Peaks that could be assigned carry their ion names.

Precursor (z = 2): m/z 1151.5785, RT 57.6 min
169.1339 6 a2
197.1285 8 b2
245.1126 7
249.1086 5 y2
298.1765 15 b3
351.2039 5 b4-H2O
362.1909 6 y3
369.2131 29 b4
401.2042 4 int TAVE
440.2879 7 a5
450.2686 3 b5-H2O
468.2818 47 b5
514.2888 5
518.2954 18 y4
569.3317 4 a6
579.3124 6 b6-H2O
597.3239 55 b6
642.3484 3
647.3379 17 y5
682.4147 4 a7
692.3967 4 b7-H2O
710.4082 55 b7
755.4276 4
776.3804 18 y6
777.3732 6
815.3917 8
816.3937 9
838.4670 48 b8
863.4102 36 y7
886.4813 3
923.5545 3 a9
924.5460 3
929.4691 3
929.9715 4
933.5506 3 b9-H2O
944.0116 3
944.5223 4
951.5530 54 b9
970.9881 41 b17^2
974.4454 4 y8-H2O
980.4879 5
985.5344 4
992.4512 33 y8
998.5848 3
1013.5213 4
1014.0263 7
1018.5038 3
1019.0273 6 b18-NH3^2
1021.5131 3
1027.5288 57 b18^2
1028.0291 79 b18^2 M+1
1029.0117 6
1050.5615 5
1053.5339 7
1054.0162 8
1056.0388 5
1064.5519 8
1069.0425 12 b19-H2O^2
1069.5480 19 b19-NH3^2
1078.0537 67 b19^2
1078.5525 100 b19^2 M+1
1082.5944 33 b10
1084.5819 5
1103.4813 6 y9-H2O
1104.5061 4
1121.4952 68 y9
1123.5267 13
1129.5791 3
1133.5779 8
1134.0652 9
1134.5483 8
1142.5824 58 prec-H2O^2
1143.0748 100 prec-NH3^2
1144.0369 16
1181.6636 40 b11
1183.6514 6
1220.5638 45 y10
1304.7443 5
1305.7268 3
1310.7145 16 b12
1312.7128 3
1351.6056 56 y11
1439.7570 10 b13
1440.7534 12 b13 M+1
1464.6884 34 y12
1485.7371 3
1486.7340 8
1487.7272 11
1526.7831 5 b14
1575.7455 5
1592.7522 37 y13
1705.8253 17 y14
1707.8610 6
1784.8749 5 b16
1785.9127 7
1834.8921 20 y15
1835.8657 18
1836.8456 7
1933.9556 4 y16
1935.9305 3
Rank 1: PVTAVEIQLMVEESEERLTE (confident, 99%)
Modifications: none
Molecular formula: C98H164N24O37S
Error: +0.6 ppm
Explained intensity: 84%
Bonds covered: 18 of 19
Precursor neutral mass: 2301.142 Da

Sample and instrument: Sample details: run type: standard. How were the ions fragmented? By HCD. Sample: chemically synthesised peptides.